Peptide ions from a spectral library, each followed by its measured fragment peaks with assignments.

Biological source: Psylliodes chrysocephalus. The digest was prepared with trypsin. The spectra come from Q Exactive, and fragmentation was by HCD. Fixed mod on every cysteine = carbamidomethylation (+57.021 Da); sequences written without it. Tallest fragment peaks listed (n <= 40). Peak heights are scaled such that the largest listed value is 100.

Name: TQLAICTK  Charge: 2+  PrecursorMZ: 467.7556
70.066 (30)
72.081 (28)
74.061 (47) (a1)
84.045 (20) (imm. Q-NH3)
84.081 (24) (imm. K-NH3)
86.097 (67) (imm. L/I)
101.071 (12) (imm. Q)
102.055 (17)
104.053 (16)
110.071 (7)
119.082 (63)
120.081 (26)
129.102 (32) (y1-H2O)
130.086 (10) (y1-NH3)
136.076 (43)
147.113 (25) (y1)
155.081 (6)
173.128 (9)
175.119 (9)
189.086 (7)
195.076 (32)
200.140 (14)
201.123 (10)
202.118 (10) (a2)
212.103 (15) (b2-H2O)
217.081 (6)
230.114 (100) (b2)
248.160 (20) (y2)
343.196 (8) (b3)
362.202 (11)
394.697 (8)
408.181 (27)
422.721 (7)
426.194 (6)
428.714 (16)
475.282 (9)
521.274 (21) (y4)
592.312 (33) (y5)
705.397 (54) (y6)
816.425 (6) (y7-NH3)
Probability correct: 0.99

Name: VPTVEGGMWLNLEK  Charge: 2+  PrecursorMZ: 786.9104
120.081 (37)
129.102 (37) (y1-H2O)
147.113 (36) (y1)
159.091 (31) (imm. W)
169.133 (52) (a2)
171.113 (25) (internal-PT-CO)
173.128 (100) (internal-TV-CO)
181.097 (23) (internal-PT-H2O)
187.144 (55)
197.129 (53) (b2)
199.108 (41) (internal-PT)
201.123 (73) (internal-TV)
215.139 (35)
258.144 (30) (y2-H2O)
280.166 (44) (b3-H2O)
284.161 (67)
298.176 (53) (b3)
302.171 (60)
314.134 (30)
343.198 (29)
369.250 (22) (a4)
397.245 (35) (b4)
427.220 (26) (internal-PTVE)
503.284 (28) (y4)
737.374 (74) (y13 2+)
769.440 (22)
802.453 (22) (y6)
895.387 (25)
896.389 (62)
1019.531 (24)
1028.432 (32)
1029.426 (44)
1047.530 (73) (y9)
1132.613 (22)
1139.461 (24)
1140.465 (30)
1157.480 (31)
1176.572 (79) (y10)
1275.638 (41) (y11)
1376.689 (43) (y12)
Probability correct: 0.99

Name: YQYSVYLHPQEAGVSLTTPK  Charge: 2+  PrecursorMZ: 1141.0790
181.097 (5)
226.155 (9) (y2-H2O)
244.165 (58) (y2)
292.129 (28) (b2)
332.160 (5)
345.213 (16) (y3)
446.260 (9) (y4)
455.192 (10) (b3)
524.214 (6) (b4-H2O)
542.223 (6) (b4)
623.281 (11) (b5-H2O)
641.293 (7) (b5)
646.376 (11) (y6)
682.863 (7) (y13 2+)
786.347 (5) (b6-H2O)
802.464 (5) (y8)
804.359 (8) (b6)
820.934 (12) (y15 2+)
873.511 (6) (y9)
899.428 (7) (b7-H2O)
913.983 (7) (y17 2+)
917.437 (8) (b7)
995.518 (13) (y18 2+)
1026.505 (14) (a8)
1036.488 (5) (b8-H2O)
1054.498 (43) (b8)
1119.070 (6)
1123.075 (7)
1123.563 (10)
1132.078 (10) (parent-H2O 2+)
1227.657 (100) (y12)
1346.701 (7) (y13-H2O)
1364.715 (41) (y13)
1477.801 (14) (y14)
1635.775 (8) (b14)
1640.863 (17) (y15)
1835.886 (6) (b16)
1936.937 (5) (b17)
2019.988 (9) (b18-H2O)
2037.963 (13)
Probability correct: 0.99

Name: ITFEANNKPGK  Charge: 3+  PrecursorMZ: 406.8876
86.097 (100) (imm. L/I)
120.081 (50) (imm. F)
129.102 (37) (y1-H2O)
130.087 (6) (y1-NH3)
136.076 (10)
142.123 (15)
147.112 (12) (y1)
157.097 (14)
175.119 (8)
177.102 (22)
186.090 (7)
187.144 (39) (a2)
204.134 (6) (y2)
205.097 (5)
215.139 (16) (b2)
221.128 (70) (internal-TF-CO)
231.113 (7) (internal-TF-H2O)
243.145 (6) (internal-NK)
249.123 (54) (internal-TF)
277.118 (20) (internal-FE)
301.187 (38) (y3)
330.677 (9)
362.675 (29)
364.706 (9) (y7 2+)
373.209 (7)
378.167 (6) (internal-TFE)
420.223 (15) (y8-H2O 2+)
429.226 (9) (y8 2+)
480.256 (15)
502.762 (19) (y9 2+)
520.276 (9)
543.323 (6) (y5)
553.282 (19) (y10 2+)
563.290 (7)
610.341 (17)
627.289 (7)
657.364 (11) (y6)
728.405 (33) (y7)
839.431 (6) (y8-H2O)
857.447 (23) (y8)
Probability correct: 0.99

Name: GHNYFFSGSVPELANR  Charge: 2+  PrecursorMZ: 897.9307
167.093 (22) (a2)
175.119 (20) (y1)
178.061 (16)
195.088 (100) (b2)
217.136 (16)
245.132 (28)
249.159 (16)
277.155 (22)
291.119 (21) (b3-H2O)
309.130 (71) (b3)
317.109 (24)
398.165 (16)
437.175 (15)
444.200 (19) (a4)
445.203 (31)
455.189 (76)
472.193 (51) (b4)
473.196 (73)
473.280 (15) (y4)
550.264 (17)
558.289 (47)
568.272 (60)
586.289 (42)
591.264 (17) (a5)
619.263 (37) (b5)
699.366 (54)
717.326 (21)
766.332 (19) (b6)
815.388 (18)
880.410 (31)
942.500 (36) (y9)
1029.532 (61) (y10)
1133.542 (51)
1134.544 (78)
1176.597 (70) (y11)
1277.676 (19)
1305.693 (16)
1323.665 (63) (y12)
1486.742 (32) (y13)
1600.778 (41) (y14)
Probability correct: 0.99